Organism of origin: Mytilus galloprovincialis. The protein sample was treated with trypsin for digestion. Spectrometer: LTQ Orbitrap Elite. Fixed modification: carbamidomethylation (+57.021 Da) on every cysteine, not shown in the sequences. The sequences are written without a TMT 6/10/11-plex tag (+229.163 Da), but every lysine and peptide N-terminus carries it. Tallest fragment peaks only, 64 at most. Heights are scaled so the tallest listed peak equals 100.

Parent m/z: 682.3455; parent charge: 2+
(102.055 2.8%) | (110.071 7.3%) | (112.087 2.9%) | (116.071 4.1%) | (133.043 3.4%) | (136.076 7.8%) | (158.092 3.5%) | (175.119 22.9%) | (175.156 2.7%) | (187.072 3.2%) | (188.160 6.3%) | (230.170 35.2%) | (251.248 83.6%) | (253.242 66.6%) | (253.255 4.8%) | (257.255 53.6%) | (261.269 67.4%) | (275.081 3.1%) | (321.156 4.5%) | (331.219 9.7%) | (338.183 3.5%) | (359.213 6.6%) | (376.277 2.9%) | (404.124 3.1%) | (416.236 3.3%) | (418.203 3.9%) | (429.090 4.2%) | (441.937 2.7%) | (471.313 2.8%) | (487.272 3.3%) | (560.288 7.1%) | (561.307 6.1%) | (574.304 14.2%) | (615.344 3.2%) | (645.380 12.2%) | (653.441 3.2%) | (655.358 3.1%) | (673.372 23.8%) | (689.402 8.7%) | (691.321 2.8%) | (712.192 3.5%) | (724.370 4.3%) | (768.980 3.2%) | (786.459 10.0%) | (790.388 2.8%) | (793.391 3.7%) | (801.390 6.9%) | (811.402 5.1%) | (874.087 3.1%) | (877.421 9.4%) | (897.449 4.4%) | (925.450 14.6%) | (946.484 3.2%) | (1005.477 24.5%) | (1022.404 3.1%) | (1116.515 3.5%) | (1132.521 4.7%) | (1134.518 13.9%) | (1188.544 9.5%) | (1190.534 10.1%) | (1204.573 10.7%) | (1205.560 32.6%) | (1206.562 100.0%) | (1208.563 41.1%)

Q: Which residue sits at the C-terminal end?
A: It is arginine (R).

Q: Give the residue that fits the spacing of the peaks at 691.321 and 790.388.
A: The two peaks differ by 99.067; this matches valine (V), residue mass 99.068.

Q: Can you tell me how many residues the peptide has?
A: Residue count: 11.

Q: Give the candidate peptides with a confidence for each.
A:
1. EGASVLCGGER, probability 0.99

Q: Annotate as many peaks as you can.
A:
  102.055 Imm-E
  112.087 Imm-R-NH3
  133.043 Imm-C(cam)
  158.092 y1-NH3
  175.119 y1
  230.170 tag ion
  331.219 a1
  359.213 b1
  416.236 b2
  418.203 y4
  487.272 b3
  574.304 b4
  645.380 a5
  655.358 b5-H2O
  673.372 b5
  691.321 y6
  786.459 b6
  790.388 y7
  877.421 y8
  946.484 b7
  1005.477 y10

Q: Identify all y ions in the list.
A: y1, y4, y6, y7, y8 and y10.

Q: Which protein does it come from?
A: Aldehyde dehydrogenase family 9 member A1 (MGAL_10B043331, A0A8B6HMG6), residues 404 to 414 (shared; other genes: 1).

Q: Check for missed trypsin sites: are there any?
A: Zero missed sites.